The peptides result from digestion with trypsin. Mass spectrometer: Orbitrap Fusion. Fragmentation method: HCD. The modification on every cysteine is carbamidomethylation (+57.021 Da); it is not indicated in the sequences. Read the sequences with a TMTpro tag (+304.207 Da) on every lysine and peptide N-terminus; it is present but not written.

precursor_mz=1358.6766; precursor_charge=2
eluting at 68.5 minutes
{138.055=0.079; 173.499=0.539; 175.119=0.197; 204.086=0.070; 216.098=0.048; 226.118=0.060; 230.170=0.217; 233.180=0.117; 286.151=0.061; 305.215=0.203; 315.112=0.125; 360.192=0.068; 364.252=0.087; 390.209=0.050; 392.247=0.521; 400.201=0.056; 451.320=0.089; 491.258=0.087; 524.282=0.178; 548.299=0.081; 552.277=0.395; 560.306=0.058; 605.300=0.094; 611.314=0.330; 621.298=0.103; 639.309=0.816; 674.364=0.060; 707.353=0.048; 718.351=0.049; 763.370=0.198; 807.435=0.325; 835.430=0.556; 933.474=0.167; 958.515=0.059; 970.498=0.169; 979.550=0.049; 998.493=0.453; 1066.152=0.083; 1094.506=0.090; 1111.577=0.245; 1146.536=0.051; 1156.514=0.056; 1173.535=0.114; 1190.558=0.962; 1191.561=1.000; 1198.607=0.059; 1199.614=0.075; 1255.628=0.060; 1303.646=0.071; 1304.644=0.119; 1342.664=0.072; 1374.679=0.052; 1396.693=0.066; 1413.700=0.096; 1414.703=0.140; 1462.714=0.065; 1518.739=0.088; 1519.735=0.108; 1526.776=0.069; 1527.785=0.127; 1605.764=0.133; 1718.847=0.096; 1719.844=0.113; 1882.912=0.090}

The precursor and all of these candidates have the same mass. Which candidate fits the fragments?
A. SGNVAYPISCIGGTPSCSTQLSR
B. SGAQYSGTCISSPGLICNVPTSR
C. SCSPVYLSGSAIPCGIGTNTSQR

The answer is C. b and y ions matched in the spectrum: 2 for A, 2 for B and 23 for C.

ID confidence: high, 99%
What each peak is:
y1	175.119
int. TN	216.098
y2-17	286.151
intact tag	305.215
int. PCG	315.112
int. PVY	360.192
a1	364.252
y3	390.209
b1	392.247
y4	491.258
a2	524.282
b2	552.277
int. PVYLS	560.306
y5	605.300
a3	611.314
b3-18	621.298
b3	639.309
b4-18	718.351
y7	763.370
a5	807.435
b5	835.430
y9	933.474
a6	970.498
b6	998.493
b7	1111.577
y11-17	1173.535
y11	1190.558
y11 isotope	1191.561
b8	1198.607
b8 isotope	1199.614
b9	1255.628
y12	1303.646
b10	1342.664
y13	1374.679
b11	1413.700
b11 isotope	1414.703
y15	1518.739
y15 isotope	1519.735
b12	1526.776
y16	1605.764
y17	1718.847
y17 isotope	1719.844